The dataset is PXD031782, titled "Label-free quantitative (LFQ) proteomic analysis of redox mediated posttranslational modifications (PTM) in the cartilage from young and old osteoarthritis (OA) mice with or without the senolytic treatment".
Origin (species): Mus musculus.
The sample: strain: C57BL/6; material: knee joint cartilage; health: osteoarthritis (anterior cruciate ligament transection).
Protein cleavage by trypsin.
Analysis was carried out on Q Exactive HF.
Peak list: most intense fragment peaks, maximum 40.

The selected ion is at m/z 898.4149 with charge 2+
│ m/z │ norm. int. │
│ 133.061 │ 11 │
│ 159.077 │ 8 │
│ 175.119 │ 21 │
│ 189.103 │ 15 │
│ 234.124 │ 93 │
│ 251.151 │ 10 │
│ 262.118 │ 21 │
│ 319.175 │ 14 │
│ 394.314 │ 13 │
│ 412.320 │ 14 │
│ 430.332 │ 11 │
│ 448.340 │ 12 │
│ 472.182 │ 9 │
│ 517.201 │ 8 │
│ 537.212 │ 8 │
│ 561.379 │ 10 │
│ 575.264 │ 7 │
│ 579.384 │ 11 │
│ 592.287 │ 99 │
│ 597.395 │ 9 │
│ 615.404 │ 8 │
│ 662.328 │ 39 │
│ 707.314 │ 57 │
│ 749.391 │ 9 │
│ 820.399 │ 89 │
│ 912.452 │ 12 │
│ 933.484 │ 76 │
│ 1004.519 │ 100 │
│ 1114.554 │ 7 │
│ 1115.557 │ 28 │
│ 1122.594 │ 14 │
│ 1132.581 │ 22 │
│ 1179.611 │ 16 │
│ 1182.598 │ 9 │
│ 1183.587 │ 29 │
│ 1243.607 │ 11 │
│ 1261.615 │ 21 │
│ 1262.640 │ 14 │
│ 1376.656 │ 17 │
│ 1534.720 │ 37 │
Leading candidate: (cam)-GFGTDEQAIIDC(cam)LGSR
Certainty: toss-up, 55%
Not ruled out: other (toss-up, 45%)
Neutral mass: 1794.815 Da
Peak assignments: y(1) (175.119) | y(3) (319.175) | y(5) (592.287) | y(6) (707.314) | y(7) (820.399) | y(8) (933.484) | y(9) (1004.519) | y(10) (1132.581) | y(11) (1261.615) | y(12) (1376.656) | y(14) (1534.720) | b(2) (262.118) | y(5)-NH3 (575.264) | y(10)-NH3 (1115.557) | y(11)-H2O (1243.607) | b(5)-H2O (517.201) | a(2) (234.124) | internal-GT (159.077)